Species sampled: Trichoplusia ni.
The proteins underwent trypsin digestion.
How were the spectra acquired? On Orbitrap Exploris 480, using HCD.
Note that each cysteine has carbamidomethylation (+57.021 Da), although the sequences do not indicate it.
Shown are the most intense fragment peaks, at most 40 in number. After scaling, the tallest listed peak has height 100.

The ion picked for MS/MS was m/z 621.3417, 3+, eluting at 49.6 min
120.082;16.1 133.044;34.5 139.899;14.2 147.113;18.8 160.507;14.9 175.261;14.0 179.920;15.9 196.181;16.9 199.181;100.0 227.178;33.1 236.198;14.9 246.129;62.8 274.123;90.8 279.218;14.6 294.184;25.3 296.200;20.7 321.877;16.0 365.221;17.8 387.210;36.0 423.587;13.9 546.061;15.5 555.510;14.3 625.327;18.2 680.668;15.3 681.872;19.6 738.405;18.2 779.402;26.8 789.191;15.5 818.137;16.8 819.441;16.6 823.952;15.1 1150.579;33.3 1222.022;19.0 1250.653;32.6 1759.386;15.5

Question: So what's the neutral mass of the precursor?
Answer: 1861.003 Da [(m/z − 1.00728) × 3].

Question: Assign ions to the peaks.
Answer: y1 +K 147.113, y2 +F 294.184, y3 +A 365.221, y7 779.402, y10 +ENK 1150.579, y11++ +V 625.327, y12++ +I 681.872, y13++ +I 738.405, b2 +LL 227.178, b3 +C 387.210, a2 199.181, LC-CO internal 246.129, LC internal 274.123, Imm-F 120.082, Imm-C(cam) 133.044

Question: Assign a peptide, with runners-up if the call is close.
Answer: LLCIIVENKEDVAAFK, probability 0.99

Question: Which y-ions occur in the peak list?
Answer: y1, y2, y3, y7, y10, y11, y12 and y13.

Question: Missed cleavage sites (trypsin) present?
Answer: The enzyme failed to cut after K9, giving a count of 1.

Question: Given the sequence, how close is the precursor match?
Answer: Expected m/z 621.3413; deviation +0.7 ppm.